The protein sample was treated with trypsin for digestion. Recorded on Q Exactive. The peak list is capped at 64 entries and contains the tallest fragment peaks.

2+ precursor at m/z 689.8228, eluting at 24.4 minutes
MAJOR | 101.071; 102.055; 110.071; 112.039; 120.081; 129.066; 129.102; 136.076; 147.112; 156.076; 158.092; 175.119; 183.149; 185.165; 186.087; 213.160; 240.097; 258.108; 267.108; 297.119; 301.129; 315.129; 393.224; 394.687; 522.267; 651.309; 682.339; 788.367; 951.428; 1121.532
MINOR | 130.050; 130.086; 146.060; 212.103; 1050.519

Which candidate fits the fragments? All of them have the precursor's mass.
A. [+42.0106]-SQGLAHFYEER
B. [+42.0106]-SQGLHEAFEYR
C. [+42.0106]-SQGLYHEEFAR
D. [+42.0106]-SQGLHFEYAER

C

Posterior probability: 99%
Identified fragments:
ion	m/z
y1	175.119
y3	393.224
y4	522.267
y5	651.309
y6	788.367
y6 2+	394.687
y7	951.428
y9	1121.532
b1	130.050
b2	258.108
b3	315.129
y1-NH3	158.092
b2-H2O	240.097
b3-H2O	297.119
a1	102.055
int(QG)	186.087
int(HE)	267.108
int(YH)	301.129
immonium Q	101.071
immonium H	110.071
immonium F	120.081
immonium Y	136.076